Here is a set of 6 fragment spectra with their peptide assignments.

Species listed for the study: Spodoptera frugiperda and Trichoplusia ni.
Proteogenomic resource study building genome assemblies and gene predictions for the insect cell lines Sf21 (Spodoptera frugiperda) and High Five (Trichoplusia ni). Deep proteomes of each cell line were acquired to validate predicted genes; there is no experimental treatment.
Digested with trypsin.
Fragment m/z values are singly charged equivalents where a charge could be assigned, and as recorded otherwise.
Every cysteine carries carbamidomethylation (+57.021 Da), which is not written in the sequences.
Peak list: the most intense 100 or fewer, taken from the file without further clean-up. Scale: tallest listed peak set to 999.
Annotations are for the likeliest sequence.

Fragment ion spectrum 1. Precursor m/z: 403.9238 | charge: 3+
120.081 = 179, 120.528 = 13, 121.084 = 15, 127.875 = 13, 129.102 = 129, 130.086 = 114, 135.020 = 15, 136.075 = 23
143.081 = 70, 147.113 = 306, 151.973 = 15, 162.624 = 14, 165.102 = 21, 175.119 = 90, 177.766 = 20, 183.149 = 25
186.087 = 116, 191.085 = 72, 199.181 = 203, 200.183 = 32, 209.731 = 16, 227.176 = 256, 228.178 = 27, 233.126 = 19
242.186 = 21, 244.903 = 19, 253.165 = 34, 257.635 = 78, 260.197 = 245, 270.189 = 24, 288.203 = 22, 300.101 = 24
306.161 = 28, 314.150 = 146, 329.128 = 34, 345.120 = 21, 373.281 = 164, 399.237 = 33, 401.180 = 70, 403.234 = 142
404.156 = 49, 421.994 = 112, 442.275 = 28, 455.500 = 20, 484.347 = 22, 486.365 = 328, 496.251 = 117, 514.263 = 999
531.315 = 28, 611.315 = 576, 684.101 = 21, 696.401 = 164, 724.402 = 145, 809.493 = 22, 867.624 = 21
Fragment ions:
m/z 129.10: y1-H2O
m/z 130.09: y1-NH3
m/z 147.11: y1
m/z 199.18: LL-CO internal
m/z 200.18: LL-CO internal iso1
m/z 227.18: LL internal
m/z 228.18: LL internal iso1
m/z 242.19: y2-H2O
m/z 253.17: b2-NH3
m/z 257.64: b4^2
m/z 260.20: y2
m/z 270.19: b2
m/z 306.16: b5^2
m/z 373.28: y3
m/z 399.24: b3
m/z 401.18: RED internal
m/z 486.37: y4
m/z 496.25: b4-H2O
m/z 514.26: b4
m/z 611.32: b5
m/z 696.40: a6
m/z 724.40: b6
Top hit: IREDPLLLIK (prob. 0.99)
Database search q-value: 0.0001 | Neutral mass: 1208.750 Da

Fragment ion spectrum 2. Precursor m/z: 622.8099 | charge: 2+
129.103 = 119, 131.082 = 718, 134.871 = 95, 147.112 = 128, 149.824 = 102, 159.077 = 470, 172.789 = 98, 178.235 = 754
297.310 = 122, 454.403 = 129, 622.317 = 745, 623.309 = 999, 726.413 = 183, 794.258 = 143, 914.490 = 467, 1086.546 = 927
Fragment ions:
m/z 129.10: y1-H2O
m/z 131.08: a2
m/z 147.11: y1
m/z 159.08: b2
m/z 726.41: y6
m/z 914.49: y8
m/z 1086.55: y10
Top hit: SAGDSTSLHLEK (prob. 0.90)
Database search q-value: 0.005 | Neutral mass: 1243.605 Da

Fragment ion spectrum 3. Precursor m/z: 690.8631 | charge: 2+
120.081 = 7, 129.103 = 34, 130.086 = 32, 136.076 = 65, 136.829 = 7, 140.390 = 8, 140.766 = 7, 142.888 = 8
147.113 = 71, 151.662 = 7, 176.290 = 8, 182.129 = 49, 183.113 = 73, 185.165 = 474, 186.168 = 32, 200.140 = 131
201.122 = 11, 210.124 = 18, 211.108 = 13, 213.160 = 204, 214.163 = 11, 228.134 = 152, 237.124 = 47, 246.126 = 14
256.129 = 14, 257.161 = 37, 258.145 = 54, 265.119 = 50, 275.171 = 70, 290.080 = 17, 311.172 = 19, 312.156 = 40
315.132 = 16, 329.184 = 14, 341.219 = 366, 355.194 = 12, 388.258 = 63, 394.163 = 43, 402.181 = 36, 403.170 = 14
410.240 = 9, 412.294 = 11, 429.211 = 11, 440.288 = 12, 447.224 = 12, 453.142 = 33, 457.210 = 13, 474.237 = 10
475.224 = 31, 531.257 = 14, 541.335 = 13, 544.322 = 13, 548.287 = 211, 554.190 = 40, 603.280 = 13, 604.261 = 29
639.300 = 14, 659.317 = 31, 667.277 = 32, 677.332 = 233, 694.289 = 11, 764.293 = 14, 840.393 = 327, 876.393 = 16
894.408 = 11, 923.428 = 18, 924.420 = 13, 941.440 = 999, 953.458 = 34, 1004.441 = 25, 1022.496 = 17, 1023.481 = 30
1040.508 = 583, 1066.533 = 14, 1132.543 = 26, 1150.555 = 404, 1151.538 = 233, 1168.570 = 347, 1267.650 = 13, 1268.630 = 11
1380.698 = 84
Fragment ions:
m/z 129.10: y1-H2O
m/z 130.09: y1-NH3
m/z 136.08: Imm-Y
m/z 147.11: y1
m/z 183.11: VT-H2O internal
m/z 185.17: a2
m/z 186.17: a2 iso1
m/z 200.14: VQ-CO internal
m/z 201.12: VT internal
m/z 213.16: b2
m/z 214.16: b2 iso1
m/z 228.13: VQ internal
m/z 237.12: TY-CO internal
m/z 257.16: y2-H2O
m/z 258.15: y2-NH3
m/z 265.12: TY internal
m/z 275.17: y2
m/z 290.08: EC internal
m/z 311.17: QVT-H2O internal
m/z 329.18: QVT internal
m/z 341.22: b3
m/z 388.26: y3
m/z 394.16: TYE internal
m/z 402.18: CLQ internal
m/z 412.29: a4
m/z 440.29: b4
m/z 453.14: YEC internal
m/z 531.26: y4-NH3
m/z 541.34: b5
m/z 548.29: y4
m/z 554.19: TYEC internal
m/z 659.32: y5-H2O
m/z 677.33: y5
m/z 840.39: y6
m/z 923.43: y7-H2O
m/z 924.42: y7-NH3
m/z 941.44: y7
m/z 1022.50: y8-H2O
m/z 1023.48: y8-NH3
m/z 1040.51: y8
m/z 1150.56: y9-H2O
m/z 1151.54: y9-NH3
m/z 1168.57: y9
Top hit: LVQVTYECLQK (prob. 0.99)
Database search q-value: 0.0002 | Neutral mass: 1379.712 Da

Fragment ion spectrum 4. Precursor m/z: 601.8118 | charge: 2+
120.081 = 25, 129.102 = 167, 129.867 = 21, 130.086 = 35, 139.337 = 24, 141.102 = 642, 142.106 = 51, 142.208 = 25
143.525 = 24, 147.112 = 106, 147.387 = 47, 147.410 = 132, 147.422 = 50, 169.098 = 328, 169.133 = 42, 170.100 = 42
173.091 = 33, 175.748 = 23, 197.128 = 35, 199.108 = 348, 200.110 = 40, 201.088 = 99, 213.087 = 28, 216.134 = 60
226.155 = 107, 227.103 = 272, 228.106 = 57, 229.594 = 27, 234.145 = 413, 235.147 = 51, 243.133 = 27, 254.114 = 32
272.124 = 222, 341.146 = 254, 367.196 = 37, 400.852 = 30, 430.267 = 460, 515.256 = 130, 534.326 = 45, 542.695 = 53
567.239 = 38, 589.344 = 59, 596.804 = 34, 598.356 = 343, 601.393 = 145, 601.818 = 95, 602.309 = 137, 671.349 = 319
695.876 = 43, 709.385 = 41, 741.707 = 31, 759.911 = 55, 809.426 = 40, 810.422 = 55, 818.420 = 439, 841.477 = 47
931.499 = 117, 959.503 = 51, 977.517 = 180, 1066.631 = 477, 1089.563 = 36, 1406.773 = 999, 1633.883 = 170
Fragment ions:
m/z 120.08: Imm-F
m/z 129.10: y1-H2O
m/z 130.09: y1-NH3
m/z 147.11: y1
m/z 173.09: a2
m/z 201.09: b2
m/z 216.13: y2-H2O
m/z 234.15: y2
m/z 235.15: y2 iso1
m/z 254.11: b3-H2O
m/z 272.12: b3
m/z 367.20: b4-H2O
m/z 515.26: y5
m/z 671.35: y7
m/z 818.42: y8
m/z 931.50: y9
Top hit: EAALFGVGSHSK (prob. 0.99)
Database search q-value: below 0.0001 | Neutral mass: 1201.609 Da

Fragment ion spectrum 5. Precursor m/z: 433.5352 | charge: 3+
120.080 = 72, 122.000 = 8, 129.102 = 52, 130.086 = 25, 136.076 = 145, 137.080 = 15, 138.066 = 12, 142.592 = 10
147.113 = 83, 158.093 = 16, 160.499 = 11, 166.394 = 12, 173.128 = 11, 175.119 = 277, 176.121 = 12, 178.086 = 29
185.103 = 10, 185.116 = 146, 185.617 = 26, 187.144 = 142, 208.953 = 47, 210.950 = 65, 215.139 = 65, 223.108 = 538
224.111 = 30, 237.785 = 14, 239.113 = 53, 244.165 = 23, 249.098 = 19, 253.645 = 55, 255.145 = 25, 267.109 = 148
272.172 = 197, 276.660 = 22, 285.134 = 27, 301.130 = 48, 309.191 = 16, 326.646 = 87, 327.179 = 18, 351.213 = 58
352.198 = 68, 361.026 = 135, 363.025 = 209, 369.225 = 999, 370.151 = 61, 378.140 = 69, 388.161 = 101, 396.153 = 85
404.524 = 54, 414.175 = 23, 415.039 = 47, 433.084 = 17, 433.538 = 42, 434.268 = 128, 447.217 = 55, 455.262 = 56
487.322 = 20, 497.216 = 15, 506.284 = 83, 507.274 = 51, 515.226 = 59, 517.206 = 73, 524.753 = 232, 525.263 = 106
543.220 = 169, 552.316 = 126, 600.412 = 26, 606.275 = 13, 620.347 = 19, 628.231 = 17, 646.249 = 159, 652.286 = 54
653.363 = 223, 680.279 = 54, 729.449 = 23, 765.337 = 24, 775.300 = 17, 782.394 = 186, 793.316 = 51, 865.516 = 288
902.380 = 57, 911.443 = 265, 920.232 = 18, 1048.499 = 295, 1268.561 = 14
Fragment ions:
m/z 120.08: Imm-F
m/z 136.08: Imm-Y
m/z 137.08: Imm-Y iso1
m/z 158.09: y1-NH3
m/z 175.12: y1
m/z 176.12: y1 iso1
m/z 185.12: y3^2
m/z 185.62: y3^2 iso1
m/z 223.11: a2
m/z 224.11: a2 iso1
m/z 239.11: HE-CO internal
m/z 249.10: HE-H2O internal
m/z 253.65: y4^2
m/z 255.15: y2-NH3
m/z 267.11: HE internal
m/z 272.17: y2
m/z 285.13: FH internal
m/z 301.13: YH internal
m/z 327.18: y5^2
m/z 351.21: y3-H2O
m/z 352.20: y3-NH3
m/z 369.23: y3
m/z 370.15: b3-H2O
m/z 378.14: HEE-H2O internal
m/z 388.16: b3
m/z 396.15: HEE internal
m/z 404.52: y9^3
m/z 414.18: EFH internal
m/z 433.54: p^3
m/z 447.22: y7-H2O^2
m/z 506.28: y4
m/z 517.21: b4
m/z 524.75: y8^2
m/z 543.22: HEEF internal
m/z 628.23: b5-H2O
m/z 646.25: b5
m/z 775.30: b6-H2O
m/z 782.39: y6
m/z 793.32: b6
m/z 911.44: y7
m/z 1048.50: y8
Top hit: SYHEEFHPPR (prob. 0.99)
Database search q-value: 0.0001 | Neutral mass: 1297.584 Da

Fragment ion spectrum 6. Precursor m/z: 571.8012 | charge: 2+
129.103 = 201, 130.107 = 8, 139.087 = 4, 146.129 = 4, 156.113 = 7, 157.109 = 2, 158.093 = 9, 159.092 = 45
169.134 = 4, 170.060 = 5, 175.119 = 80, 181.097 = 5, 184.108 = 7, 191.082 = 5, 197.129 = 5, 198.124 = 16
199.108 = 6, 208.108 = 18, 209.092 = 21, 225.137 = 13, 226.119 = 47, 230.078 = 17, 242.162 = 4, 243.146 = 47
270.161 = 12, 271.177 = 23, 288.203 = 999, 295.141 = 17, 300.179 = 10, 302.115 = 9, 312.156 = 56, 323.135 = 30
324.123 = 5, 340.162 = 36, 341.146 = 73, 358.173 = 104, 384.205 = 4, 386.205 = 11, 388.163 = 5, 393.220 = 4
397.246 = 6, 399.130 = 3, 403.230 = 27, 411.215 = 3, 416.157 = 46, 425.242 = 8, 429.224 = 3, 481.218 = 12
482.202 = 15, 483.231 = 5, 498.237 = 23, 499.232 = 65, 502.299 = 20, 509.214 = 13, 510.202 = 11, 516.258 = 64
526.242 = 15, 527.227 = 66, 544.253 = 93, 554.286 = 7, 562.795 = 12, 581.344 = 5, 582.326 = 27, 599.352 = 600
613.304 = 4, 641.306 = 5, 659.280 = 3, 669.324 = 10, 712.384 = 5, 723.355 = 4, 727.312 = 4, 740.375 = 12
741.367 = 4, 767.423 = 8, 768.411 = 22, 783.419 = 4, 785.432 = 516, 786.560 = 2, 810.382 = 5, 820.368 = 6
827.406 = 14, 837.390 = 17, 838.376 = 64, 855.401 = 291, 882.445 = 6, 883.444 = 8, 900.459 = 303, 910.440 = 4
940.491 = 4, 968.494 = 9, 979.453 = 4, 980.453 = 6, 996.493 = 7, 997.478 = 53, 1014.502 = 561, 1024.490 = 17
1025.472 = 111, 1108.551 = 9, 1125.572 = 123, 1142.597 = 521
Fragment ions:
m/z 157.11: y1-H2O
m/z 158.09: y1-NH3
m/z 159.09: Imm-W
m/z 169.13: PV-CO internal
m/z 175.12: y1
m/z 197.13: PV internal
m/z 225.14: b2-H2O
m/z 226.12: b2-NH3
m/z 230.08: ND internal
m/z 243.15: b2
m/z 271.18: y2-NH3
m/z 288.20: y2
m/z 300.18: y5^2
m/z 302.12: DW internal
m/z 312.16: PVD internal
m/z 340.16: b3-H2O
m/z 341.15: b3-NH3
m/z 358.17: b3
m/z 386.21: y3-NH3
m/z 393.22: y6^2
m/z 403.23: y3
m/z 416.16: NDW internal
m/z 425.24: PVDI internal
m/z 498.24: DWPV internal
m/z 502.30: y4
m/z 516.26: a4
m/z 526.24: b4-H2O
m/z 527.23: b4-NH3
m/z 544.25: b4
m/z 562.80: p-H2O^2
m/z 581.34: y5-H2O
m/z 582.33: y5-NH3
m/z 599.35: y5
m/z 641.31: b5
m/z 712.38: a6
m/z 740.38: b6
m/z 767.42: y6-H2O
m/z 768.41: y6-NH3
m/z 785.43: y6
m/z 827.41: a7
m/z 837.39: b7-H2O
m/z 838.38: b7-NH3
m/z 855.40: b7
m/z 882.45: y7-H2O
m/z 900.46: y7
m/z 940.49: a8
m/z 968.49: b8
m/z 996.49: y8-H2O
m/z 997.48: y8-NH3
m/z 1014.50: y8
m/z 1142.60: p
Top hit: KNDWPVDIR (prob. 0.99)
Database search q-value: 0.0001 | Neutral mass: 1141.588 Da